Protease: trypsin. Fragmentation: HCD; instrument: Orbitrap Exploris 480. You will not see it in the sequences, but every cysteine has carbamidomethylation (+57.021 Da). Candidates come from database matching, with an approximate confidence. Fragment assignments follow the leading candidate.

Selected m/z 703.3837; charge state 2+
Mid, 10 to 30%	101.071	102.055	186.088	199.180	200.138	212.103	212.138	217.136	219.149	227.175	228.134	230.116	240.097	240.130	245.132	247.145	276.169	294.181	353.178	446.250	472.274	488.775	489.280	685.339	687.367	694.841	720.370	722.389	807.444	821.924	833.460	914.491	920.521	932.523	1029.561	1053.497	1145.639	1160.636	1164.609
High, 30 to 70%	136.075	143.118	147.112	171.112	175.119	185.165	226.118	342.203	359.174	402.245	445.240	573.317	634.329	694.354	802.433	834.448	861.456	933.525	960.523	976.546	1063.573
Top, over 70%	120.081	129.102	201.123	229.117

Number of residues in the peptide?
The peptide has 13 residues.

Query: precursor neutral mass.
1404.753 Da, from (m/z − 1.00728) × 2.

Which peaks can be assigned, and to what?
y1 175.119 | y5 634.329 | y7 861.456 | y8 960.523 | y10 1164.609 | b2 171.112 | a2 143.118 | immonium Q 101.071 | immonium F 120.081

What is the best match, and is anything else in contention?
GIAGFVNIFSPQR
Conf.: 99%
Probable co-eluting peptide: MLNIVIFGAPGSGK (2+), giving y1 147.112 | b2 245.132 | b3 359.174 | y5 445.240 | y8 720.370 | y10 932.523